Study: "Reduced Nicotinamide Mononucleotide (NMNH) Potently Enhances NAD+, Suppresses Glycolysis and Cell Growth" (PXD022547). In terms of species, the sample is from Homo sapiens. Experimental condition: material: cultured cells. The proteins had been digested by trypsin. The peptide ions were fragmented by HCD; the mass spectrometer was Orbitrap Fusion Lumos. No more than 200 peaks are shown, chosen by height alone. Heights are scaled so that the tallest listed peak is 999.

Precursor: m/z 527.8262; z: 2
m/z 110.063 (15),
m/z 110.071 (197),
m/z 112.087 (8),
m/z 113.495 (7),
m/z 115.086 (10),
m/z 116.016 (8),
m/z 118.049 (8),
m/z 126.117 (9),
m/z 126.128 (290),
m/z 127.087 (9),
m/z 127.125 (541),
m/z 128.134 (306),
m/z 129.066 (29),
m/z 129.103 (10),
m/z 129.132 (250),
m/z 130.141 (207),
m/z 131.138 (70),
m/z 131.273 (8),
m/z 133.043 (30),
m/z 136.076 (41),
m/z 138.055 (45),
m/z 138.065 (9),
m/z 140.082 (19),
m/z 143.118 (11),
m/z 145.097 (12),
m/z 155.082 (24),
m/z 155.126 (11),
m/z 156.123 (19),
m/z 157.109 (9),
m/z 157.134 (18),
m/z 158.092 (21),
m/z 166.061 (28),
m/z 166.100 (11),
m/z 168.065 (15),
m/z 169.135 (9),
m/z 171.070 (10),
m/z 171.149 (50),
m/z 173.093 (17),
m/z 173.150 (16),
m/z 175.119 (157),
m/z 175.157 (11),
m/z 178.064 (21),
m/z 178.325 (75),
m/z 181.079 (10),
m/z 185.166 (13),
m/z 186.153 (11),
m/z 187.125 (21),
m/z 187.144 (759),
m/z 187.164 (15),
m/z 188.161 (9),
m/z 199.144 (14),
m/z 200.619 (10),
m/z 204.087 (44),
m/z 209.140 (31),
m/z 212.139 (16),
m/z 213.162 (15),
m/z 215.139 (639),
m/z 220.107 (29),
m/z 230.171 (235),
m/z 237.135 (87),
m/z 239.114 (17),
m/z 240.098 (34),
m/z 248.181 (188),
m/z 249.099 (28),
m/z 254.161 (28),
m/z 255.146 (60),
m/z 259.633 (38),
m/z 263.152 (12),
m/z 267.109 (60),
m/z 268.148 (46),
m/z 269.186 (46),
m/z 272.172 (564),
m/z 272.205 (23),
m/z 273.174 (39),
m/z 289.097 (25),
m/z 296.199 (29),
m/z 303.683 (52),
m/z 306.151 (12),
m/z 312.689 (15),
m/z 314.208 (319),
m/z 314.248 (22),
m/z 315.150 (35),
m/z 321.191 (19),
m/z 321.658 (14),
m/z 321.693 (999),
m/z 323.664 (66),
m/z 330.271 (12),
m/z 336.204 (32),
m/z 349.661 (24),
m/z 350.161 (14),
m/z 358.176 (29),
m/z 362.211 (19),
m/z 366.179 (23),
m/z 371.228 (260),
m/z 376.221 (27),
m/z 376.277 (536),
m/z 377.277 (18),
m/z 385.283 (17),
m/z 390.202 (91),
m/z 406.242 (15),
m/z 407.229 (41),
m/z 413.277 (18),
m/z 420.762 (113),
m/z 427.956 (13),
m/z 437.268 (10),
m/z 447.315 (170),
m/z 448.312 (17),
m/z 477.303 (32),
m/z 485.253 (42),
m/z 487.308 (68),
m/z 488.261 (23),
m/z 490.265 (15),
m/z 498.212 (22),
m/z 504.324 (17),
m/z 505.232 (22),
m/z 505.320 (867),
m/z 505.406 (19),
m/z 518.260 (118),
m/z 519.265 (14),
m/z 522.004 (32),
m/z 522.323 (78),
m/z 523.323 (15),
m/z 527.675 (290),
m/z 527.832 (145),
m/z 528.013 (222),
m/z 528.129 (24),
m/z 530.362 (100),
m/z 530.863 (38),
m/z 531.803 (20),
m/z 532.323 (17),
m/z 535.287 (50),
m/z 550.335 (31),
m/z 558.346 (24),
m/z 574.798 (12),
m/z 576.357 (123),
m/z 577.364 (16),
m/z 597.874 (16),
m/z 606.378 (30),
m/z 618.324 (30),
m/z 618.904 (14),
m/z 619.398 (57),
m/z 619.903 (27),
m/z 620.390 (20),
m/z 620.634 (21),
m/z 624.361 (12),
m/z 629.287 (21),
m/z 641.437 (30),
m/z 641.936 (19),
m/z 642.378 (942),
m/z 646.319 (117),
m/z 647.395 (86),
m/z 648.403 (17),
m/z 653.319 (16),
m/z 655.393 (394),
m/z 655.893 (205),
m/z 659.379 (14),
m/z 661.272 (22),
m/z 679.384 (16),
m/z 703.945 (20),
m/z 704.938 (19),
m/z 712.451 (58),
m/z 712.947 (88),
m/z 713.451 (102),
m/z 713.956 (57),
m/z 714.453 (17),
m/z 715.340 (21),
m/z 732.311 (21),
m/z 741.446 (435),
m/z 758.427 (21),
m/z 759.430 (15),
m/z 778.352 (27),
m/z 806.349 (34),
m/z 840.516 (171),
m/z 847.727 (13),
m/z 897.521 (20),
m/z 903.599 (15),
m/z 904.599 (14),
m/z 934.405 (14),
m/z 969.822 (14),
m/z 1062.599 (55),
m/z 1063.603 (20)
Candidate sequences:
1. TLVVHEK[TMT6plex] (prob. 0.99)
PTMs: a TMT 6/10/11-plex tag on K7 | Calculated monoisotopic mass: 1053.6385 Da | Precursor error: -0.7 ppm | Share of listed intensity explained: 53% | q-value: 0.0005 | Observed mass: 1053.638 Da | Order not shown by the fragments: none
Assigned peaks: y1 at 376.277, y2 at 505.320, y3 at 642.378, y4 at 741.446, y4²⁺ at 371.228, y5 at 840.516, y5²⁺ at 420.762, y6²⁺ at 477.303, b2 at 215.139, b3 at 314.208, b4 at 413.277, b5 at 550.335, b6 at 679.384, y2-H2O at 487.308, b3-H2O at 296.199, b5-H2O at 532.323, a2 at 187.144, a4 at 385.283, prec²⁺ at 527.832, internal VV-CO at 171.149, internal LV-CO at 185.166, internal VV at 199.144, internal VH-CO at 209.140, internal LV at 213.162, internal VH at 237.135, internal HE-CO at 239.114, internal HE-H2O at 249.099, internal HE at 267.109, internal VVH at 336.204, internal VHE at 366.179, H immonium at 110.071, tag ion at 230.171, reporter ion at 126.117, reporter ion at 126.128, reporter ion at 127.125, reporter ion at 128.134, reporter ion at 129.132, reporter ion at 130.141, reporter ion at 131.138, y1 iso1 at 377.277